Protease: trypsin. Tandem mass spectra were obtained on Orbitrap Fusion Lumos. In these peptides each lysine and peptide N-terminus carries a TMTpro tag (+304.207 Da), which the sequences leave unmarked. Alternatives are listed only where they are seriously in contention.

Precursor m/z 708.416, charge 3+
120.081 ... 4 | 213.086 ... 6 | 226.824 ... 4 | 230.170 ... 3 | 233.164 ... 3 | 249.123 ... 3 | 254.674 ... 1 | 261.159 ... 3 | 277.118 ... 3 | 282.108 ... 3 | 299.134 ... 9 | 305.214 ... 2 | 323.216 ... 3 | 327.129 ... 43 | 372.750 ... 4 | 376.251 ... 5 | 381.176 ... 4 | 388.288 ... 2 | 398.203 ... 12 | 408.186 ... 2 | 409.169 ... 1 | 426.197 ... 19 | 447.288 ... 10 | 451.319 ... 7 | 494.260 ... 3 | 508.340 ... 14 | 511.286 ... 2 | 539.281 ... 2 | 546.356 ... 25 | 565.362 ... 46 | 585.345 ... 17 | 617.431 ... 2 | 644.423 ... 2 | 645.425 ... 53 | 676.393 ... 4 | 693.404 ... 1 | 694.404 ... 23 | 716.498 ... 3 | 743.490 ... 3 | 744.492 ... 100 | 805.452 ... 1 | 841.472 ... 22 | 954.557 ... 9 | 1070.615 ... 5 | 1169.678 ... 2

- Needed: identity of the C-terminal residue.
  It is lysine (K).

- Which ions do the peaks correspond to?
  y1 at 451.319, y2 at 508.340, y2^2 at 254.674, y3 at 565.362, y4 at 694.404, y5 at 841.472, y6 at 954.557, b1 at 376.251, b2 at 447.288, b3 at 546.356, b4 at 645.425, b5 at 744.492, b8 at 1070.615, b9 at 1169.678, y4-18 at 676.393, a4 at 617.431, a5 at 716.498, internal PD at 213.086, internal LF-28 at 233.164, internal FE-28 at 249.123, internal LF at 261.159, internal FE at 277.118, internal PDN at 327.129, internal VPDN at 426.197, internal PDNVL at 539.281, imm F at 120.081, whole tag at 305.214

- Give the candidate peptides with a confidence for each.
  AAVVVPDNVLFEGGK - secure, 99%

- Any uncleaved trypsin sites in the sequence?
  No missed sites.